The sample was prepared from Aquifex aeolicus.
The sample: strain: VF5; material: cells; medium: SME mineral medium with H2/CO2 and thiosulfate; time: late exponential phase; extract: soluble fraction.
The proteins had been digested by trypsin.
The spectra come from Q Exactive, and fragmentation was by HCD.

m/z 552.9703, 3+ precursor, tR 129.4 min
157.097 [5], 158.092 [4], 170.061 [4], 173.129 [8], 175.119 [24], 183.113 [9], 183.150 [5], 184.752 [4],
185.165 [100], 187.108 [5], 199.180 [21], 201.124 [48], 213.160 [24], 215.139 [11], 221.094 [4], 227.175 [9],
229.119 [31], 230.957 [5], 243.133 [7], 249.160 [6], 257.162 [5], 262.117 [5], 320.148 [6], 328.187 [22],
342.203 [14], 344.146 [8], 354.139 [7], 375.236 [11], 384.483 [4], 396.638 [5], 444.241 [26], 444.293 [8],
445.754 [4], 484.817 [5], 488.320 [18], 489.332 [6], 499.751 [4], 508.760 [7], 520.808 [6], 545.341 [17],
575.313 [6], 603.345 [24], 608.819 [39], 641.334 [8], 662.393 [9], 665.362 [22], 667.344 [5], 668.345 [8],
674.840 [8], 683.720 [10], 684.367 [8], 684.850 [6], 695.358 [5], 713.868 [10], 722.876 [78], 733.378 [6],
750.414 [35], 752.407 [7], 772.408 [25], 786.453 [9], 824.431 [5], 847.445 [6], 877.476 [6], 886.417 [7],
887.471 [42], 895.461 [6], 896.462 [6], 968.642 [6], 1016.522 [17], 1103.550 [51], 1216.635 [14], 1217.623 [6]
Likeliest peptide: IVDLLSEHFDITVR
Conf.: 99%
Modifications: none | Precursor mass error: +0.5 ppm | Intensity explained: 74% | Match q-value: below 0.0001 | From protein: Adenylosuccinate synthetase (purA, O67321) | Residues: 19-32
Ions assigned: 175.119 (y(1)) | 375.236 (y(3)) | 488.320 (y(4)) | 603.345 (y(5)) | 750.414 (y(6)) | 887.471 (y(7)) | 444.241 (y(7)^2+) | 1016.522 (y(8)) | 508.760 (y(8)^2+) | 1103.550 (y(9)) | 1216.635 (y(10)) | 608.819 (y(10)^2+) | 665.362 (y(11)^2+) | 722.876 (y(12)^2+) | 772.408 (y(13)^2+) | 213.160 (b(2)) | 328.187 (b(3)) | 158.092 (y(1)-NH3) | 257.162 (y(2)-NH3) | 713.868 (y(12)-H2O^2+) | 185.165 (a(2)) | 173.129 (internal LS-CO) | 183.113 (internal LS-H2O) | 199.180 (internal LL-CO) | 201.124 (internal LS) | 215.139 (internal IT) | 227.175 (internal LL) | 229.119 (internal DL) | 342.203 (internal DLL) | 354.139 (internal SEH)